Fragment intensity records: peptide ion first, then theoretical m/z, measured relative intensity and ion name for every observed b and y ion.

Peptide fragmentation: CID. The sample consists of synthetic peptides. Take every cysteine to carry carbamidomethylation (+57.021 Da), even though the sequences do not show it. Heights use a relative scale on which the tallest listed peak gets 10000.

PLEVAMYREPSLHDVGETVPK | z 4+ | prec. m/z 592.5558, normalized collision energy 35
211.144 (500) = b2
244.166 (800) = y2
340.187 (500) = b3
439.255 (300) = b4
444.282 (300) = y4
480.752 (200) = b8++
491.254 (600) = y9++
508.594 (1000) = b13+++
510.292 (300) = b5
521.942 (100) = y14+++
545.273 (500) = b9++
546.936 (2300) = b14+++
547.796 (800) = y10++
573.324 (400) = y5
576.297 (300) = y15+++
579.959 (1300) = b15+++
619.977 (300) = y16+++
630.346 (1000) = y6
637.316 (400) = b11++
639.838 (1100) = y12++
641.333 (300) = b6
641.980 (400) = b17+++
643.656 (900) = y17+++
675.663 (900) = b18+++
676.679 (2500) = y18+++
693.858 (400) = b12++
704.359 (200) = y13++
708.686 (400) = b19+++
719.693 (10000) = y19+++
729.414 (800) = y7
757.388 (3899) = y20+++
762.387 (200) = b13++
782.410 (400) = y14++
844.441 (1400) = y8
863.942 (300) = y15++
869.435 (100) = b15++
929.462 (200) = y16++
962.467 (300) = b17++
964.980 (700) = y17++
981.500 (200) = y9
1012.991 (700) = b18++
1014.515 (500) = y18++

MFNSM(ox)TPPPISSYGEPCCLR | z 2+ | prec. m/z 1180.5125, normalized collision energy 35
705.317 (4707) = y5
728.274 (883) = b6
816.879 (2059) = y14++
834.360 (588) = y6
891.381 (2059) = y7
984.437 (588) = y17++
1041.458 (294) = y18++
1054.444 (1177) = y8
1114.992 (1177) = y19++
1132.517 (1765) = b10
1141.476 (1471) = y9
1219.549 (588) = b11
1228.509 (3530) = y10
1438.645 (883) = y12
1469.644 (588) = b13
1526.665 (883) = b14
1535.698 (1765) = y13
1632.751 (10000) = y14
1655.708 (2059) = b15
1733.799 (883) = y15

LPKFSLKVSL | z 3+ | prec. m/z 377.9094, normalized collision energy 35
132.102 (100) = y1
287.173 (100) = b5++
343.715 (100) = b6++
446.297 (400) = y4
457.297 (200) = b8++
461.292 (400) = y8++
486.307 (200) = b4
500.813 (1600) = b9++
509.818 (10000) = y9++
559.381 (200) = y5
793.482 (200) = y7

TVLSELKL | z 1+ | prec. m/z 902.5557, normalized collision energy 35
260.197 (465) = y2
314.207 (930) = b3
373.281 (3489) = y3
401.239 (930) = b4
502.324 (2094) = y4
530.282 (6045) = b5
589.356 (4419) = y5
643.366 (10000) = b6
702.440 (6743) = y6
771.461 (3721) = b7
801.508 (233) = y7

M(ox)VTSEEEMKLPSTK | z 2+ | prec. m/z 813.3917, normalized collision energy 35
247.111 (200) = b2
248.160 (200) = y2
335.193 (300) = y3
348.159 (300) = b3
402.736 (100) = y7++
432.245 (3899) = y4
435.191 (300) = b4
467.257 (200) = y8++
531.779 (200) = y9++
541.231 (300) = b9++
545.329 (1500) = y5
564.233 (200) = b5
596.300 (200) = y10++
639.816 (400) = y11++
646.299 (200) = b11++
673.424 (800) = y6
689.815 (400) = b12++
690.340 (1899) = y12++
693.276 (200) = b6
739.874 (400) = y13++
740.339 (700) = b13++
804.465 (10000) = y7
822.319 (300) = b7
933.507 (500) = y8
953.359 (700) = b8
1062.550 (700) = y9
1081.454 (800) = b9
1191.593 (400) = y10
1194.538 (3101) = b10
1278.625 (800) = y11
1291.591 (400) = b11
1379.672 (1000) = y12
1479.671 (400) = b13

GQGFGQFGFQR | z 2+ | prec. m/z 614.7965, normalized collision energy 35
175.119 (105) = y1
186.087 (842) = b2
243.109 (842) = b3
303.178 (1473) = y2
327.672 (211) = y5++
390.177 (1578) = b4
391.701 (211) = y6++
420.212 (316) = y7++
447.199 (316) = b5
450.246 (1685) = y3
493.746 (737) = y8++
507.267 (7051) = y4
522.257 (5581) = y9++
575.257 (1158) = b6
586.286 (632) = y10++
654.336 (7578) = y5
722.326 (1263) = b7
779.347 (526) = b8
782.394 (2106) = y6
839.416 (10000) = y7
926.416 (526) = b9
986.484 (2211) = y8
1043.506 (8213) = y9
1054.474 (1158) = b10

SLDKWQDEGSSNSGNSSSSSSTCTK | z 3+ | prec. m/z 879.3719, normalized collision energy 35
298.639 (351) = y5++
316.150 (526) = b3
408.191 (1404) = y3
429.187 (175) = y8++
437.209 (351) = b7++
444.245 (1228) = b4
472.703 (175) = y9++
509.239 (2106) = y4
516.219 (351) = y10++
530.241 (526) = b9++
573.757 (1404) = b10++
596.271 (3157) = y5
601.751 (1228) = y12++
617.273 (526) = b11++
630.325 (1754) = b5
645.267 (2456) = y13++
674.294 (1578) = b12++
683.303 (6143) = y6
702.289 (3157) = y14++
717.810 (5088) = b13++
745.805 (3157) = y15++
746.321 (3508) = b14++
758.383 (6665) = b6
770.335 (6313) = y7
789.321 (2106) = y16++
803.342 (6313) = b15++
817.832 (8599) = y17++
846.858 (7720) = b16++
857.367 (10000) = y8
890.374 (351) = b17++
933.890 (877) = b18++
939.866 (6313) = y19++
944.399 (8945) = y9
977.406 (1578) = b19++
1002.453 (5439) = b8
1003.896 (5439) = y20++
1020.922 (1578) = b20++
1031.431 (7192) = y10
1059.474 (1578) = b9
1064.438 (1053) = b21++
1096.935 (3860) = y21++
1114.962 (526) = b22++
1145.474 (1228) = y11
1146.506 (4385) = b10
1160.983 (526) = y22++
1194.978 (702) = b23++
1202.495 (4036) = y12
1218.496 (2808) = y23++
1233.538 (1404) = b11
1289.527 (2106) = y13
1347.581 (1578) = b12
1403.570 (526) = y14
1434.613 (1053) = b13
1491.635 (351) = b14